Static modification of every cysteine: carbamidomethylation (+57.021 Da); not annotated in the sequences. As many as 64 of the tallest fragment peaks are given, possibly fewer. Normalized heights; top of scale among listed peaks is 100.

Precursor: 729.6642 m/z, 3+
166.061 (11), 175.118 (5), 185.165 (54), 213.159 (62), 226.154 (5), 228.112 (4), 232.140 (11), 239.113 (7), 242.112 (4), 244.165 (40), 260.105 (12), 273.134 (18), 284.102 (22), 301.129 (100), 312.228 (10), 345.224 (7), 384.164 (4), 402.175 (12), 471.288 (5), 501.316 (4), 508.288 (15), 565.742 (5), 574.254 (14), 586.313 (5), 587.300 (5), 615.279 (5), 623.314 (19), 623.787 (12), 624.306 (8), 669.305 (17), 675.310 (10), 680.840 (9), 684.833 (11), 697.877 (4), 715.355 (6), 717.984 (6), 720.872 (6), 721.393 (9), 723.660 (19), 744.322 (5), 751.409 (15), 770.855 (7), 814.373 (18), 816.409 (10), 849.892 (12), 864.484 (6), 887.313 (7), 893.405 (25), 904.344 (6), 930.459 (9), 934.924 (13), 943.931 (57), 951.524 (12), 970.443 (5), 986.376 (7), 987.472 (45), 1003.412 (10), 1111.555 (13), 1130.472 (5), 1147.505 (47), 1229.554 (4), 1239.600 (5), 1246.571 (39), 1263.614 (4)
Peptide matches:
- YHTSASGDEQCSLKDYIGR [99%]
Mods: only the fixed ones; Elemental formula: C91H139N27O34S; Theoretical neutral mass: 2185.9698 Da; Share of listed intensity explained: 43%; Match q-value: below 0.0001; Organism: Nasonia vitripennis; Residues the ladder does not order: G7-D8, E9-Q10
Ions assigned: 175.12 is y1; 232.14 is y2; 239.11 is int HT; 273.13 is a2; 301.13 is b2; 345.22 is y3; 384.16 is b3-H2O; 402.18 is b3; 508.29 is y4; 623.31 is y5; 675.31 is y18(3+); 684.83 is y11(2+); 723.66 is precursor-H2O(3+); 751.41 is y6; 770.86 is y13(2+); 814.37 is y14(2+); 849.89 is y15(2+); 864.48 is y7; 893.41 is y16(2+); 934.92 is y17-H2O(2+); 943.93 is y17(2+); 951.52 is y8; 1111.56 is y9

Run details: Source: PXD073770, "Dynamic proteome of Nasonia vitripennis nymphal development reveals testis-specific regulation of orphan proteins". The sample under study is from Nasonia vitripennis. Protease used: trypsin. Instrument = Q Exactive HF.